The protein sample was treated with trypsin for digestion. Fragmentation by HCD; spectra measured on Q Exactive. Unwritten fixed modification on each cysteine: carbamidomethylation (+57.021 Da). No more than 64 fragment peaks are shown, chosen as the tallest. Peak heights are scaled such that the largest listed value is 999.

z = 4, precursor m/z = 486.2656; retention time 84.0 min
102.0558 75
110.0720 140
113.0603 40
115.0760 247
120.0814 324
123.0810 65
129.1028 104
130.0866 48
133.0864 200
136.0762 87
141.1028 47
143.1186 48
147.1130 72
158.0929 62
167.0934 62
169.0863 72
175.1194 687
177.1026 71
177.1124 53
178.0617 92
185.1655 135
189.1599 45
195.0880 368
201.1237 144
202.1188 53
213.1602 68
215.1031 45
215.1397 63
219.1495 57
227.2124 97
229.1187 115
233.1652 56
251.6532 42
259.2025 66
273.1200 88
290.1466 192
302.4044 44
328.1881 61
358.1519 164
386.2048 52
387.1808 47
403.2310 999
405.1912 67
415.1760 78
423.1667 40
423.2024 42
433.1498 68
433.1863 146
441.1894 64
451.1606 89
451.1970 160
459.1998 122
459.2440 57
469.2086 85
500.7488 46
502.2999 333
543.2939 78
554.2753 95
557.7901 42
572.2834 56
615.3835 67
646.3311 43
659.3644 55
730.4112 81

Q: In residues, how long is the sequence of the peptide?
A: A total of 16 residues.

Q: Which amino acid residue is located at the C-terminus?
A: R = arginine.

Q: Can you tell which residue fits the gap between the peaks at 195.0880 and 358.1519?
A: Difference 163.0639, in line with tyrosine (Y) (residue mass 163.0633).

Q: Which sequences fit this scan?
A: GHYTIGK[GG]EIVDLVLDR
Probability correct: 99%

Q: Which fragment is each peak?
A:
- 102.06: imm(E)
- 110.07: imm(H)
- 136.08: imm(Y)
- 158.09: y1-NH3+
- 167.09: a2+
- 175.12: y1+
- 185.17: int(IV-CO)
- 195.09: b2+
- 201.12: int(DL-CO)
- 202.12: y3++
- 213.16: int(IV)
- 215.10: int(VD)
- 215.14: int(TI)
- 229.12: int(DL)
- 251.65: y4++
- 273.12: y2-NH3+
- 290.15: y2+
- 328.19: int(IVD)
- 358.15: b3+
- 386.20: y3-NH3+
- 403.23: y3+
- 441.19: b4-H2O+
- 459.20: b4+
- 500.75: b8++
- 502.30: y4+
- 554.28: b5-H2O+
- 572.28: b5+
- 615.38: y5+
- 730.41: y6+

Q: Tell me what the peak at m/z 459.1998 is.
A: Ion b4+ is the peak at m/z 459.1998: the first 4 residues (GHYT), charge 1+.

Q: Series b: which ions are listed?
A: b2, b3, b4, b5 and b8.

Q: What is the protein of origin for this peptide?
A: Tubulin alpha-3C chain (TUBA3C, P0DPH7), residues 106 to 121; it is shared, with other genes numbering 1.